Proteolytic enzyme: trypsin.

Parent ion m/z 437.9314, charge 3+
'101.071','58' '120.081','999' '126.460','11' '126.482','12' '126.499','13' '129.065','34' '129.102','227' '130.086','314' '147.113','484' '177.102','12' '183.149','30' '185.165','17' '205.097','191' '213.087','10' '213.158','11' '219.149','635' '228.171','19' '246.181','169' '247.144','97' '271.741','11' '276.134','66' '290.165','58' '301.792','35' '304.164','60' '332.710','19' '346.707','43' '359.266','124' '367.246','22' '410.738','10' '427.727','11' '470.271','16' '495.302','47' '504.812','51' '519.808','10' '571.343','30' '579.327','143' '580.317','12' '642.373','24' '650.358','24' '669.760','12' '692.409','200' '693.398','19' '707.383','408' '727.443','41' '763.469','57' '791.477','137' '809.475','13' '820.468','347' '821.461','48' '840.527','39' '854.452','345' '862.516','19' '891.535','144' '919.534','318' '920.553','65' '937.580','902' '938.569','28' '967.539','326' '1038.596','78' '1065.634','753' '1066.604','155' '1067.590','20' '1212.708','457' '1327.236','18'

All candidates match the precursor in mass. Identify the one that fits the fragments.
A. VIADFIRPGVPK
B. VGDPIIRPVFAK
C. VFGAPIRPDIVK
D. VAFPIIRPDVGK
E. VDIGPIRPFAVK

VFGAPIRPDIVK, candidate C. b and y ions matched in the spectrum: 3 for A, 2 for B, 13 for C, 3 for D and 4 for E.

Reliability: near certain
Peak annotations: int. GA-CO = 101.071, imm. F = 120.081, int. GA = 129.065, y1-H2O = 129.102, y1-NH3 = 130.086, y1 = 147.113, int. FG-CO = 177.102, int. IV-CO = 185.165, int. FG = 205.097, int. PD = 213.087, int. IV = 213.158, a2 = 219.149, y2-H2O = 228.171, y2 = 246.181, b2 = 247.144, int. FGA = 276.134, b3 = 304.164, y3 = 359.266, int. PIR = 367.246, y9 2+ = 504.812, y5 = 571.343, int. PIRPD = 579.327, int. PIRPDI = 692.409, y6 = 727.443, b8-NH3 = 821.461, y7 = 840.527, y8-NH3 = 920.553, y8 = 937.580, y10 = 1065.634, b10 = 1066.604, y11 = 1212.708